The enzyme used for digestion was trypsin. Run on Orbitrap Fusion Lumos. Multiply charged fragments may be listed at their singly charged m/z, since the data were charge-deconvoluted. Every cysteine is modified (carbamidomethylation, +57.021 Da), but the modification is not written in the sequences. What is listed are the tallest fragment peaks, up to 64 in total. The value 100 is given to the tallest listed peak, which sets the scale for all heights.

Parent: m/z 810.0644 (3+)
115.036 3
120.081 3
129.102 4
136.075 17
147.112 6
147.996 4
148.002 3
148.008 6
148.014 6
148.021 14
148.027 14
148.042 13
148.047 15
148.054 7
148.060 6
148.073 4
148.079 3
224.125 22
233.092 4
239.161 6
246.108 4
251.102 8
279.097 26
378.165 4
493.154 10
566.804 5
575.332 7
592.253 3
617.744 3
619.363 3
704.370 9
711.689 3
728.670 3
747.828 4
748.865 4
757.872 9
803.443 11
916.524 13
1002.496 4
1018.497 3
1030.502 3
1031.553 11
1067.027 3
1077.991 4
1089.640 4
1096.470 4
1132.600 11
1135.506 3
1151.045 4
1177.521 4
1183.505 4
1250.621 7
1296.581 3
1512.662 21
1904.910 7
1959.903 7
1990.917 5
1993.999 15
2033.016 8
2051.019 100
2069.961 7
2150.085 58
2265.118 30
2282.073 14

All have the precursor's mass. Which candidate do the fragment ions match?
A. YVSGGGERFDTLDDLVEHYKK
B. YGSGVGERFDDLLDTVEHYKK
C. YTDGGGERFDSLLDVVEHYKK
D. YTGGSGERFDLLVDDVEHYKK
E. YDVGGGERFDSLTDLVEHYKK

Best fit: E
Ion matches (b and y): 10 for A, 12 for B, 7 for C, 7 for D and 21 for E.

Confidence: high
Peaks accounted for:
ion	m/z
y18	2051.019
y19	2150.085
y20	2265.118
b2	279.097
b14	1512.662
immonium Y	136.075
y17	1993.999
b20	2282.073
y7	916.524
y8	1031.553
y9	1132.600
y6	803.443
y5	704.370
y18-H2O	2033.016
a2	251.102
y4	575.332
y1	147.112
b18	1990.917
y9²⁺	566.804
y1-H2O	129.102
b14-H2O²⁺	747.828
b10	1096.470
b3	378.165
b11	1183.505
b12	1296.581
y19-NH3²⁺	1067.027
b11²⁺	592.253
immonium F	120.081